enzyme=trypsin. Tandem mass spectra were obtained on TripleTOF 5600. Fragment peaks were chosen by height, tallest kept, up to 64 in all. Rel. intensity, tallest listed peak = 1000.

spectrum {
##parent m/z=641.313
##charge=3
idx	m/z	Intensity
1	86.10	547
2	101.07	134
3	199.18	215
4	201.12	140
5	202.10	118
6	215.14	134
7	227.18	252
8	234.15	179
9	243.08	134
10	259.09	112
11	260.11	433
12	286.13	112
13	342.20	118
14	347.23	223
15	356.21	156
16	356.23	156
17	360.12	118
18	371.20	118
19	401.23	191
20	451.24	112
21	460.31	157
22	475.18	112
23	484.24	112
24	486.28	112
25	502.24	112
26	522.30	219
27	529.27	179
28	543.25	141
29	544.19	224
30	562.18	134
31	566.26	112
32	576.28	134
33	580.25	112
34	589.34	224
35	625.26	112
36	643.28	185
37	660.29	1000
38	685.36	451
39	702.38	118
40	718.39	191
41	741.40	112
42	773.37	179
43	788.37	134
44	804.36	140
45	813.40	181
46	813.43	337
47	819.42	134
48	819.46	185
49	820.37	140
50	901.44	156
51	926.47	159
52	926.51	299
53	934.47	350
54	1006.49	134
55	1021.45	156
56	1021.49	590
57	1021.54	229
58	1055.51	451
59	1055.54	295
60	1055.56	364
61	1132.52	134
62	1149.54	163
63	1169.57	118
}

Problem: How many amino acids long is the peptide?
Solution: The peptide has 17 residues.

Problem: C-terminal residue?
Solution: K, that is, lysine.

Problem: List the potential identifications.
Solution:
1. MQLSAELQSDTEEILSK - 0.99

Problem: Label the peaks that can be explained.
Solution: [(86.10, "immonium L/I"), (101.07, "immonium Q"), (234.15, "y2"), (243.08, "b2-17"), (260.11, "b2"), (347.23, "y3"), (356.21, "internal-EIL"), (401.23, "y7-18(2+)"), (460.31, "y4"), (502.24, "y9-18(2+)"), (643.28, "b6-17"), (660.29, "b6"), (718.39, "y6"), (773.37, "b7"), (819.42, "y7"), (901.44, "b8"), (934.47, "y8"), (1021.49, "y9"), (1132.52, "y10-17"), (1149.54, "y10")]

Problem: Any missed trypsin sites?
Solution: No missed sites.

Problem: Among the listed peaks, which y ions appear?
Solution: y2, y3, y4, y6, y7, y8, y9 and y10.

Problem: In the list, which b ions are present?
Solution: b2, b6, b7 and b8.

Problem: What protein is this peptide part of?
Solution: U5 small nuclear ribonucleoprotein 200 kDa helicase (SNRNP200, O75643), residues 1902 to 1918.